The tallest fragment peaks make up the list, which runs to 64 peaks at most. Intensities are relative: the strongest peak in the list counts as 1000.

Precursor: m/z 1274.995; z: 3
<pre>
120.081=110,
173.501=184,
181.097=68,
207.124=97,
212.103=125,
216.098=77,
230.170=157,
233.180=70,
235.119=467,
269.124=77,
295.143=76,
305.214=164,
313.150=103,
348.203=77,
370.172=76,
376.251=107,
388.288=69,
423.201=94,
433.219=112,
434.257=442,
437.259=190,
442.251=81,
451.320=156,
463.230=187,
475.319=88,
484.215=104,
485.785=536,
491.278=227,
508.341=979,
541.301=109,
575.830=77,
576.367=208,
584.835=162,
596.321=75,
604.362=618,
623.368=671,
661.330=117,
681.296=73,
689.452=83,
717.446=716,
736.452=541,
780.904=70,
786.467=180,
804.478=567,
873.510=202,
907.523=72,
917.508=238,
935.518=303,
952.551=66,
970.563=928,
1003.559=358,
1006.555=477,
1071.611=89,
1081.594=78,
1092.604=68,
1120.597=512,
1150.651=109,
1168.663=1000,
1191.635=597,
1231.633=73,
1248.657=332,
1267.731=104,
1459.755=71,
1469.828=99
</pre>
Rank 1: (tmtpro)-EGLLSMANAGPNTNGSQFFITTVPTPHLDGK(tmtpro)
Est. probability: 0.90
Formula: C157[13C]14H270N40[15N]4O52S; Bonds covered: 21 of 30; Precursor neutral mass: 3821.963 Da; Order taken from the database: P11-N12, T13-I20
Explained peaks:
<pre>
120.081=110 imm(F),
173.501=184 none,
181.097=68 none,
207.124=97 int PH-CO,
212.103=125 int PN,
216.098=77 int NT,
230.170=157 none,
233.180=70 none,
235.119=467 int PH,
269.124=77 int GPN,
295.143=76 int FF,
305.214=164 cleaved tag,
313.150=103 int PNT,
348.203=77 int PHL,
370.172=76 int GPNT,
376.251=107 none,
388.288=69 none,
423.201=94 int QFF,
433.219=112 int PTPH,
434.257=442 b_1,
437.259=190 y_5++,
442.251=81 none,
451.320=156 y_1,
463.230=187 int PHLD,
475.319=88 none,
484.215=104 int PNTNG,
485.785=536 y_6++,
491.278=227 b_2,
508.341=979 y_2,
541.301=109 none,
575.830=77 y_8-H2O++,
576.367=208 a_3,
584.835=162 y_8++,
596.321=75 none,
604.362=618 b_3,
623.368=671 y_3,
661.330=117 int PTPHLD,
681.296=73 none,
689.452=83 a_4,
717.446=716 b_4,
736.452=541 y_4,
780.904=70 none,
786.467=180 b_5-H2O,
804.478=567 b_5,
873.510=202 y_5,
907.523=72 a_6,
917.508=238 b_6-H2O,
935.518=303 b_6,
952.551=66 y_6-H2O,
970.563=928 y_6,
1003.559=358 none,
1006.555=477 b_7,
1071.611=89 y_7,
1081.594=78 none,
1092.604=68 a_8,
1120.597=512 b_8,
1150.651=109 y_8-H2O,
1168.663=1000 y_8,
1191.635=597 b_9,
1231.633=73 b_10-NH3,
1248.657=332 b_10,
1267.731=104 y_9,
1459.755=71 b_12,
1469.828=99 y_11
</pre>

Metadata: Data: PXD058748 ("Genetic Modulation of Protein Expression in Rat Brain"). Material from Rattus norvegicus was analysed. Recorded for this sample: material: whole brain. Protease for the digest: trypsin. Spectra were acquired by HCD fragmentation; the instrument was Orbitrap Fusion.